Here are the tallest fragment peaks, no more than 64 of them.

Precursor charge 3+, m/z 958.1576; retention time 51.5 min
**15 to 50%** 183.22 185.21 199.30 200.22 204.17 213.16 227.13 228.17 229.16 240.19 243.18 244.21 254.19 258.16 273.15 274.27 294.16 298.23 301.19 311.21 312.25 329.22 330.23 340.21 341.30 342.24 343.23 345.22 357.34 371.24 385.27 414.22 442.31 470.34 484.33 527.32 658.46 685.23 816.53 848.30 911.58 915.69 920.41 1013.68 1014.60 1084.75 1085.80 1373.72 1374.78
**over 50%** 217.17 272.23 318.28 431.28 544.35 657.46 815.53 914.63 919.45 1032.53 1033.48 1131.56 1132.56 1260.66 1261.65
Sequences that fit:
1. DSDTEHYALVELSEQAAVVSALLLNGK | very strong
Formula: C125H202N32O45; Intensity explained: 58%; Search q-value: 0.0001; Protein: Probable splicing factor, arginine/serine-rich 7 (LOC727299, A0A7M7SQX5); Species: Apis mellifera; Precursor neutral mass: 2871.451 Da
Assigned peaks: b2-H2O (185.21) | y2 (204.17) | y3 (318.28) | y6(2+) (329.22) | b6(2+) (343.23) | y4-NH3 (414.22) | y4 (431.28) | y5-NH3 (527.32) | y5 (544.35) | y6 (657.46) | y6 M+1 (658.46) | b6 (685.23) | y8 (815.53) | y8 M+1 (816.53) | b7 (848.30) | y9 (914.63) | y9 M+1 (915.69) | b8 (919.45) | b8 M+1 (920.41) | y10 (1013.68) | y10 M+1 (1014.60) | b9 (1032.53) | b9 M+1 (1033.48) | y11 (1084.75) | y11 M+1 (1085.80) | b10 (1131.56) | b10 M+1 (1132.56) | b11 (1260.66) | b11 M+1 (1261.65) | b12 (1373.72) | b12 M+1 (1374.78)

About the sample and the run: Origin (species): Apis mellifera. Sample details: material: hemocytes; extract: cell-surface tryptic shaving peptides. Protease used: trypsin. Instrument: Orbitrap Exploris 240, HCD. Fragments were measured at unit resolution, so match them within 0.5 m/z.